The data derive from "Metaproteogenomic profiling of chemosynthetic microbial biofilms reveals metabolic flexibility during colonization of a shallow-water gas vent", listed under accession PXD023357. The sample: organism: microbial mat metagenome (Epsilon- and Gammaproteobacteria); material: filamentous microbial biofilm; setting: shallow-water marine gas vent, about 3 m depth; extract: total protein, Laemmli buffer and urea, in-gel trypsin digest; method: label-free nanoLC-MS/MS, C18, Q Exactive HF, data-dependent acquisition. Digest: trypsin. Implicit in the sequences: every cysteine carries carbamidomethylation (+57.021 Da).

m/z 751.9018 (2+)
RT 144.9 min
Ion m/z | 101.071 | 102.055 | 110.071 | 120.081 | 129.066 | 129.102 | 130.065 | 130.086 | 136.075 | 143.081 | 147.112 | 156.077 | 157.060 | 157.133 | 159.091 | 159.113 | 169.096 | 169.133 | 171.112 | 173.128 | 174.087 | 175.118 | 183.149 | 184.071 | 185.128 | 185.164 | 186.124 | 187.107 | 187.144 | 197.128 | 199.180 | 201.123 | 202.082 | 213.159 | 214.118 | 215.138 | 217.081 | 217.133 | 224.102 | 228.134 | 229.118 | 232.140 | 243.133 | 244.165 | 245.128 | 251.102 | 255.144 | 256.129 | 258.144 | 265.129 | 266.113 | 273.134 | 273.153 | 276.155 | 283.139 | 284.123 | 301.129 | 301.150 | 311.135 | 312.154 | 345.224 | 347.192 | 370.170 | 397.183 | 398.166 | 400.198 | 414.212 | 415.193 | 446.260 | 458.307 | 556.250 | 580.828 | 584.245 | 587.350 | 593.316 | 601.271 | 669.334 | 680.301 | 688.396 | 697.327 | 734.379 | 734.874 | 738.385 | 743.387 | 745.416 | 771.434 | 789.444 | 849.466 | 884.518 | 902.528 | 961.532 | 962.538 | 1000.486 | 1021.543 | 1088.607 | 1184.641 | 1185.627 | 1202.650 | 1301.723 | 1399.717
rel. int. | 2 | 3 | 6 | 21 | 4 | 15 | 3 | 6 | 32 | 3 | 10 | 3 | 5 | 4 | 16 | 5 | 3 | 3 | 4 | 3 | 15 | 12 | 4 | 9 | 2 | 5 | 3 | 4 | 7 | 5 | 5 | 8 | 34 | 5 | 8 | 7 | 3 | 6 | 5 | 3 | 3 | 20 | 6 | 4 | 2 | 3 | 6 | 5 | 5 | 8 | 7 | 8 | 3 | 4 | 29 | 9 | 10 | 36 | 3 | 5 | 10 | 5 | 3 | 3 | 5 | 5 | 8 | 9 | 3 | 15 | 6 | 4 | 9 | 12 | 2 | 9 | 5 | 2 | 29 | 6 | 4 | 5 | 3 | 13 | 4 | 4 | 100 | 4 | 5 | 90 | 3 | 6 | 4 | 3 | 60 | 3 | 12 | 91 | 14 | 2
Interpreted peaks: 789.444 [y7+], 1202.650 [y10+], 902.528 [y8+], 1088.607 [y9+], 301.150 [b3+], 202.082 [b2+], 283.139 [b3-H2O+], 688.396 [y6+], 232.140 [y2+], 159.091 [immonium W], 458.307 [y4+], 174.087 [a2+], 1301.723 [y11+], 743.387 [prec-NH3++], 175.118 [y1+], 587.350 [y5+], 1185.627 [y10-NH3+], 301.129 [internal NW], 345.224 [y3+], 284.123 [b3-NH3+], 584.245 [b5-NH3+], 184.071 [b2-H2O+], 415.193 [b4+], 601.271 [b5+], 273.134 [internal NW-CO], 214.118 [internal VN], 414.212 [internal NWL], 187.144 [internal LT-CO], 215.138 [internal LT], 243.133 [internal EL], 697.327 [b6-NH3+], 398.166 [b4-NH3+], 884.518 [y8-H2O+], 159.113 [internal SV-CO], 197.128 [internal LT-H2O], 400.198 [internal VNW], 171.112 [internal LG], 771.434 [y7-H2O+], 187.107 [internal SV], 397.183 [b4-H2O+], 1184.641 [y10-H2O+], 169.096 [internal SV-H2O], 102.055 [immonium E], 273.153 [a3+], 186.124 [internal VN-CO], 593.316 [y10-NH3++]
Call: NSVNWLTTELLGR
P(correct): 0.99
PTMs: none; Chemical formula: C66H107N19O21; Calculated mass: 1501.7889 Da; Backbone bonds with an ion: 11 of 12; Observed mass: 1501.789 Da